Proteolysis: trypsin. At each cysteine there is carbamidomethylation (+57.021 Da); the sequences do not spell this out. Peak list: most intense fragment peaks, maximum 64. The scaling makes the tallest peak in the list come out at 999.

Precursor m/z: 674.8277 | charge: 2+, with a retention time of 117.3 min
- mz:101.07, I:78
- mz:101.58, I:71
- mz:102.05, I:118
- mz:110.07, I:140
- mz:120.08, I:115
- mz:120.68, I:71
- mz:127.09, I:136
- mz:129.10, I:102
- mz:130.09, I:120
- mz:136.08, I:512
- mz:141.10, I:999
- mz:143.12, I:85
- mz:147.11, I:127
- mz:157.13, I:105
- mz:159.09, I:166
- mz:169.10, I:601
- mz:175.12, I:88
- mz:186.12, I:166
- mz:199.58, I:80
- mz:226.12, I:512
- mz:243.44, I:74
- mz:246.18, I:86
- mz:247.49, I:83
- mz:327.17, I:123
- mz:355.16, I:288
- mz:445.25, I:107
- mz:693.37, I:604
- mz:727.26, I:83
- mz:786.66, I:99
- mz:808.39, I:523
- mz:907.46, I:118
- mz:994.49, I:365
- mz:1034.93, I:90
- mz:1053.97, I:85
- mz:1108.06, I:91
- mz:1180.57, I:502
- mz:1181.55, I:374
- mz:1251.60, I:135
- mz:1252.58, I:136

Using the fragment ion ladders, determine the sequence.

A precursor at m/z 674.8277 with charge 2+ means a neutral mass of 1347.641 Da.

Stepping through the y ions from the C-terminus, beginning from water plus a proton (19.018):
y1 175.12: +156.10 = R
y(n) 445.25: +270.13 = a gap consistent with N + R
y(n) 693.37: +248.12 = a gap consistent with F + T
y(n) 808.39: +115.02 = D
y(n) 907.46: +99.07 = V
y(n) 994.49: +87.03 = S
y(n) 1180.57: +186.08 = a gap consistent with W, or A + D, or E + G
y(n) 1251.60: +71.03 = A
What remains between the final y ion and the whole peptide (MH+)? 97.05 = P

b series, read from the N-terminus, beginning at a proton (1.007):
b2 169.10: +168.09 = a gap consistent with A + P
b3 226.12: +57.02 = G
b4 355.16: +129.04 = E

So far the sequence reads PAGESVD{248.12}{270.13}R, with masses in place of the unread parts.

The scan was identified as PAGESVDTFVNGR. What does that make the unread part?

TF weighs 248.116, for the gap of 248.12.
VNG weighs 270.133, for the gap of 270.13.
The whole peptide comes to 1347.642 Da, against 1347.641 measured.

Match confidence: secure
Ion assignments:
141.10	a2
693.37	y6
169.10	b2
808.39	y7
226.12	b3
1180.57	y11
994.49	y9
355.16	b4
1251.60	y12
327.17	a4
102.05	Imm-E
907.46	y8
120.08	Imm-F
445.25	y4
175.12	y1